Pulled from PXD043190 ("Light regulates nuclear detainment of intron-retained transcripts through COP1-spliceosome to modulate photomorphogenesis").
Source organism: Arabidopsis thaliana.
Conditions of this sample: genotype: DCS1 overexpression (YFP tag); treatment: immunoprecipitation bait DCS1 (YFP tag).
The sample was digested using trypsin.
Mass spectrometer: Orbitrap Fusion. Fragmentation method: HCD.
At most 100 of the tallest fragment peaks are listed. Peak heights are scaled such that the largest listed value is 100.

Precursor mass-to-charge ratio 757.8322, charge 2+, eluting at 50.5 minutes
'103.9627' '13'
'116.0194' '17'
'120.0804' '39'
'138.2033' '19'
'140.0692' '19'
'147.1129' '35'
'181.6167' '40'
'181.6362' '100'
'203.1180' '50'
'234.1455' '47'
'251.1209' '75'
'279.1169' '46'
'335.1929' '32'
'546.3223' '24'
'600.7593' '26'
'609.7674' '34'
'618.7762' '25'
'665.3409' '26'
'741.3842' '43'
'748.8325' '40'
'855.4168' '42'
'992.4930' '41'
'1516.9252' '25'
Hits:
1) FMEDHNTGTFTSK (prob. 0.99)
Mods: none; Error: -0.6 ppm; Bonds covered: 7 of 12; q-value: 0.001; Observed mass: 1513.650 Da
Peak labels:
m/z 147.1129: y1
m/z 234.1455: y2
m/z 335.1929: y3
m/z 741.3842: y7
m/z 855.4168: y8
m/z 992.4930: y9
m/z 618.7762: y11++
m/z 279.1169: b2
m/z 609.7674: y11-H2O++
m/z 251.1209: a2
m/z 748.8325: precursor-H2O++
m/z 120.0804: immonium F